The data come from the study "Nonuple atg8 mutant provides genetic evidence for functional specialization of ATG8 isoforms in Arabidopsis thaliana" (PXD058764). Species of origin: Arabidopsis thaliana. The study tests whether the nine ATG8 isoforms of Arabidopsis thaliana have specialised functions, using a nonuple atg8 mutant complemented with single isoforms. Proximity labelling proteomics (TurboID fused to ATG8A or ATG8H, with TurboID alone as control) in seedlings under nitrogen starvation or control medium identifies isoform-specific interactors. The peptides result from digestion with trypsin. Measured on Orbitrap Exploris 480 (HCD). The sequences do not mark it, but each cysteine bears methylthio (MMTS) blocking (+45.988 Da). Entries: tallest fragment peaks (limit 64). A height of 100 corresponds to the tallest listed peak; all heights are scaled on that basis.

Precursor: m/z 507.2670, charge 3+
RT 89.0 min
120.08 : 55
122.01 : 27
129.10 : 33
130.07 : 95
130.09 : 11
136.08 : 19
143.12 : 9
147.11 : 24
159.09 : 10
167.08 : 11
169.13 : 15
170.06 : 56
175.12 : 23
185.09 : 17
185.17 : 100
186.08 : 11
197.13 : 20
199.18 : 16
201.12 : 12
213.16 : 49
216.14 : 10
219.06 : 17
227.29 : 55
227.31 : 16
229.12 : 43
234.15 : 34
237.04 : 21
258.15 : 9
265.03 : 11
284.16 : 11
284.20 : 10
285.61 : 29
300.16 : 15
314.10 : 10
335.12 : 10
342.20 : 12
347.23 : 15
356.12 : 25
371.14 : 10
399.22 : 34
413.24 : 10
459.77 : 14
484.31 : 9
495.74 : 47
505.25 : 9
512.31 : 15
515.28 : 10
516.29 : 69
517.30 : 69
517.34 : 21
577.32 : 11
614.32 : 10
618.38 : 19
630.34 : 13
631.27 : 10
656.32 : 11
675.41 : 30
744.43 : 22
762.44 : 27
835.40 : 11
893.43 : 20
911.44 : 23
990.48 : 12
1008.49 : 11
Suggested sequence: VLLDAPCSGTGIISK 99%
Modifications: only the fixed ones
Monoisotopic mass: 1518.7786 Da
Intensity explained: 38%
Backbone bonds with an ion: 10 of 14
Measured neutral mass: 1518.779 Da
Stretches of unproven order: V1-L2, L3-A5, G11-I12
Identified fragments: 129.10 is y(1)-H2O; 130.09 is y(1)-NH3; 147.11 is y(1); 185.17 is a(2); 213.16 is b(2); 216.14 is y(2)-H2O; 234.15 is y(2); 284.20 is internal GII; 300.16 is internal LDA; 342.20 is internal LLD; 347.23 is y(3); 413.24 is internal LLDA; 484.31 is a(5); 495.74 is y(10)-H2O 2+; 512.31 is b(5); 517.34 is y(5); 618.38 is y(6); 675.41 is y(7); 744.43 is y(8)-H2O; 762.44 is y(8); 893.43 is y(9)-H2O; 911.44 is y(9); 990.48 is y(10)-H2O; 1008.49 is y(10)